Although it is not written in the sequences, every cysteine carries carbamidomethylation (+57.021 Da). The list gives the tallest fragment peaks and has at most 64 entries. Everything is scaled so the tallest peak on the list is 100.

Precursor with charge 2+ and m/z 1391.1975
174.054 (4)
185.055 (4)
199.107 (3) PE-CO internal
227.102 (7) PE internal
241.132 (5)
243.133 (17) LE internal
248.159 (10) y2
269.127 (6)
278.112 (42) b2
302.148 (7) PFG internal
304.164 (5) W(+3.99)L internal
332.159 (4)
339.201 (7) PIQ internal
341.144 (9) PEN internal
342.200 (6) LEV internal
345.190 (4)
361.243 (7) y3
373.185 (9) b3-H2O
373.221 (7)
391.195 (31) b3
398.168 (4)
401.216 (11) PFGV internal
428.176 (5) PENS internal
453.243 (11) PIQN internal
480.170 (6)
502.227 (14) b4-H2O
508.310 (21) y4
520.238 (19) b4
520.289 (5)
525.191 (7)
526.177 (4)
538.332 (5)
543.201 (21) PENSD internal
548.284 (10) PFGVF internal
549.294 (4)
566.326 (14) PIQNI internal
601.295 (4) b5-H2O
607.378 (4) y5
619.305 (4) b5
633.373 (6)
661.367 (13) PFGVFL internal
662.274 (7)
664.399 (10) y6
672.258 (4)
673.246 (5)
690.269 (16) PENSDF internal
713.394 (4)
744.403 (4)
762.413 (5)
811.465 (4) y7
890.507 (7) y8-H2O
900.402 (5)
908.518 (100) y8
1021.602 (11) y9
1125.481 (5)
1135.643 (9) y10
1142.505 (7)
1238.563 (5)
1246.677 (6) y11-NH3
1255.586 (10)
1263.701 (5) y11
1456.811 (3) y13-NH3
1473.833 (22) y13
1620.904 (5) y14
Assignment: SW(+3.99)LEVPENSDFPIQNIPFGVFLTK
Posterior probability: 0.90
Modified residues: oxidation to kynurenine on W2
Chemical formula: C131H193N29O38
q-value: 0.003
Protein's organism: Flavobacterium johnsoniae
Neutral mass: 2780.380 Da
Stretches of unproven order: S1-W2, P6-D10, P12-I13, T23-K24

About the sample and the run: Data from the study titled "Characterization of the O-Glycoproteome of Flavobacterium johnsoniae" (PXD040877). The sample material stems from Flavobacterium johnsoniae UW101. Sample conditions: strain: UW101; material: soluble fraction; extract: SDS-PAGE gel bands, trypsin digest. Digest: trypsin. Spectrometer: Orbitrap Fusion Lumos.